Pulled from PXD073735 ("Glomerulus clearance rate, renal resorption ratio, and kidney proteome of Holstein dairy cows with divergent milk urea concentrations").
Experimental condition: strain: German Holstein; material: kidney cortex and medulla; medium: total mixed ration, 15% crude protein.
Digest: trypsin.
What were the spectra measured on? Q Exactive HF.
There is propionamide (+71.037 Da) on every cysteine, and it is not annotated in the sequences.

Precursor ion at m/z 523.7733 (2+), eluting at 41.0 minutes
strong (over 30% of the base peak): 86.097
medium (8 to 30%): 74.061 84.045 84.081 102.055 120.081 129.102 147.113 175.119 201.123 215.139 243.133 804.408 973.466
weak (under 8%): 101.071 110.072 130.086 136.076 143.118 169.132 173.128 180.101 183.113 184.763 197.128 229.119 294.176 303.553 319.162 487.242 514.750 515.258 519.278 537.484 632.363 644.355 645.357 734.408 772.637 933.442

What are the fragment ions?
147.11 y1 +K | 319.16 y3 +GD | 519.28 y5 +SL | 632.36 y6 +L | 804.41 y8 +GD | 933.44 y9 +E | 243.13 b2 +LE | 129.10 y1-H2O | 130.09 y1-NH3 | 215.14 a2 | 515.26 precursor-NH3^2 | 173.13 internal LS-CO | 183.11 internal LS-H2O | 201.12 internal LS | 229.12 internal DL | 84.05 immonium E-H2O | 84.08 immonium K-NH3 | 86.10 immonium L/I | 102.06 immonium E

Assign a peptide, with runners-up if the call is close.
- LEGDLSLGDK - secure

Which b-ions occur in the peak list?
b2.